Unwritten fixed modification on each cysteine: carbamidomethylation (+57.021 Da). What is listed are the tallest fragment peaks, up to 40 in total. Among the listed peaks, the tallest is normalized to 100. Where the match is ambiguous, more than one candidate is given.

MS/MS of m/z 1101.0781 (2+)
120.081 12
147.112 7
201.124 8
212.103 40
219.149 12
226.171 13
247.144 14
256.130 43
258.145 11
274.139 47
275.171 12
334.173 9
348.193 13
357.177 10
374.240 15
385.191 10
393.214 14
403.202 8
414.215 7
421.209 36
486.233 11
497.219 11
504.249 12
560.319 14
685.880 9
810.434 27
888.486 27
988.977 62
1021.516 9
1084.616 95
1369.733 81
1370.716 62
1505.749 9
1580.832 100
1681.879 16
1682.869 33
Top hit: SSVFVTPNPGMPVSQIWVQK [99%]
Elemental formula: C101H157N25O28S; Error: +3.0 ppm; Cleavages seen: 11 of 19; Species: Solanum lycopersicum; Precursor neutral mass: 2200.142 Da
Ion assignments:
120.081 12 imm. F
147.112 7 y_1
201.124 8 internal VT
212.103 40 internal PN
219.149 12 internal VF-28
226.171 13 ?
247.144 14 internal VF
256.130 43 b_3-18
258.145 11 y_2-17
274.139 47 b_3
275.171 12 y_2
334.173 9 internal SVF
348.193 13 internal FVT
357.177 10 ?
374.240 15 y_3
385.191 10 internal GMPV
393.214 14 a_4
403.202 8 b_4-18
414.215 7 internal WVQ
421.209 36 b_4
486.233 11 ?
497.219 11 internal PNPGM
504.249 12 ?
560.319 14 y_4
685.880 9 ?
810.434 27 ?
888.486 27 y_7
988.977 62 ?
1021.516 9 ?
1084.616 95 y_9
1369.733 81 y_12
1370.716 62 ?
1505.749 9 ?
1580.832 100 y_14
1681.879 16 y_15
1682.869 33 ?

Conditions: Sample source (organism): Solanum lycopersicum. Sample conditions: strain: Micro-Tom; material: stamens from 10 mm floral buds. Digestion enzyme: trypsin. Instrument: Q Exactive.